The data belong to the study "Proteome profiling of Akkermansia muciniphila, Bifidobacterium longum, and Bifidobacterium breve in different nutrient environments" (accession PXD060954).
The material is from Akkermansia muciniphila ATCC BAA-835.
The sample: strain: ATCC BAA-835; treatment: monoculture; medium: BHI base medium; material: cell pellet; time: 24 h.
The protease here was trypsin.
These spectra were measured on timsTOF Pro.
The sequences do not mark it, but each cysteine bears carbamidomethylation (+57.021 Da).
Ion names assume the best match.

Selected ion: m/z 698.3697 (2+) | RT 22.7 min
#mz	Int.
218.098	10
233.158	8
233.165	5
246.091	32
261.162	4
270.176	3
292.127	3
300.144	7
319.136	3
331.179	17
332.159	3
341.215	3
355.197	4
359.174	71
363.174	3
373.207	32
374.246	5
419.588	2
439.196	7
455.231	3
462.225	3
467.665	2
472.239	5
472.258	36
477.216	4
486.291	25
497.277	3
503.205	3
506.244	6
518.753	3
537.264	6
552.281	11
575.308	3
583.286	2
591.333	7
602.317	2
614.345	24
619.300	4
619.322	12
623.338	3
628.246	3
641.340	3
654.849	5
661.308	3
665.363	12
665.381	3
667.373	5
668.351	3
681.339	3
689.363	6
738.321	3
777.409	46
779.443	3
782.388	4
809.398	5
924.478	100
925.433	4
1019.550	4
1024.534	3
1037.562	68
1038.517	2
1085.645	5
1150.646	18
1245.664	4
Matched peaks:
373.207 y(3)
486.291 y(4)
614.345 y(5)
777.409 y(6)
924.478 y(7)
1037.562 y(8)
1150.646 y(9)
641.340 y(10)²⁺
246.091 b(2)
359.174 b(3)
472.258 b(4)
619.322 b(5)
782.388 b(6)
355.197 y(3)-H2O
1019.550 y(8)-H2O
455.231 b(4)-NH3
218.098 a(2)
331.179 a(3)
591.333 a(5)
689.363 p-H2O²⁺
292.127 int YQ
439.196 int FYQ
552.281 int LFYQ
Best hit: NMLLFYQLPEK
Match confidence: almost certain
Other candidates: -
Modifications: none
Formula: C66H102N14O17S
Calculated monoisotopic mass: 1394.7268 Da
Error: -1.4 ppm
Share of listed intensity explained: 77%
From protein: Methyltransferase (Amuc_0475, B2UNU3)
Protein positions: 181-191
Species: Akkermansia muciniphila